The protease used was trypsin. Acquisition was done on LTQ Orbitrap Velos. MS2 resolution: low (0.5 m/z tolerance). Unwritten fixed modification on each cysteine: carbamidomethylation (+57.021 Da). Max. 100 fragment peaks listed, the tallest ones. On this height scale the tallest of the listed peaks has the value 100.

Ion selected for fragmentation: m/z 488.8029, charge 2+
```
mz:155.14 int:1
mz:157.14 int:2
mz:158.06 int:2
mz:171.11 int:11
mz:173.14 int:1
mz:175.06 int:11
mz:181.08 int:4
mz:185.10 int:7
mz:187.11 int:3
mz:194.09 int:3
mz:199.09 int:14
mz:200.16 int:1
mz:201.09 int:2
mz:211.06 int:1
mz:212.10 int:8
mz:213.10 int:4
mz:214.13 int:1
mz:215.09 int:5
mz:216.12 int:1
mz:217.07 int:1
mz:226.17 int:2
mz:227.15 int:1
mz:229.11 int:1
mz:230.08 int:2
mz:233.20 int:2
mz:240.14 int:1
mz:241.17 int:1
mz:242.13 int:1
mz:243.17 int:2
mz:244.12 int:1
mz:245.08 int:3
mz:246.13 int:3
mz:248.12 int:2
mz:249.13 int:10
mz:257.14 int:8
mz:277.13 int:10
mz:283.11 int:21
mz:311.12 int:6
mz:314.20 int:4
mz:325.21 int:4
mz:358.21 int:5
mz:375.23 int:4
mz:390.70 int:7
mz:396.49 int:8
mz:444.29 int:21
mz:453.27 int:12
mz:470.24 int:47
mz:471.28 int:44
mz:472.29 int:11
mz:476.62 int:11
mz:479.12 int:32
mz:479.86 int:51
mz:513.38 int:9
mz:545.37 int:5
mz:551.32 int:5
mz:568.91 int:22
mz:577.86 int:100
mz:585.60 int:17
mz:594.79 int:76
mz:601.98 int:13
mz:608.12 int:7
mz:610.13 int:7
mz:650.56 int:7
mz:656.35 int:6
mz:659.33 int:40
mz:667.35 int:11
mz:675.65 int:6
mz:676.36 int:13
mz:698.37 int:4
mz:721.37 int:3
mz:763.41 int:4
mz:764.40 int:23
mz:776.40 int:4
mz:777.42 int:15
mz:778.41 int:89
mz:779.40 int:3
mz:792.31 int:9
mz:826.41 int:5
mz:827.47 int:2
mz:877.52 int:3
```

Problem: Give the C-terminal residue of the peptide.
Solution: Lysine, written K.

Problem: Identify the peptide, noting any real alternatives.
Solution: VVGSELIQK(+4) (98%)

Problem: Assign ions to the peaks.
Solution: 171.11 a2, 181.08 b2-H2O, 199.09 b2, 325.21 b4-H2O, 375.23 y3-NH3, 444.29 a5, 479.86 precursor-H2O^2, 698.37 b7, 721.37 y6, 778.41 y7, 779.40 y7 isotope, 826.41 b8, 827.47 b8 isotope, 877.52 y8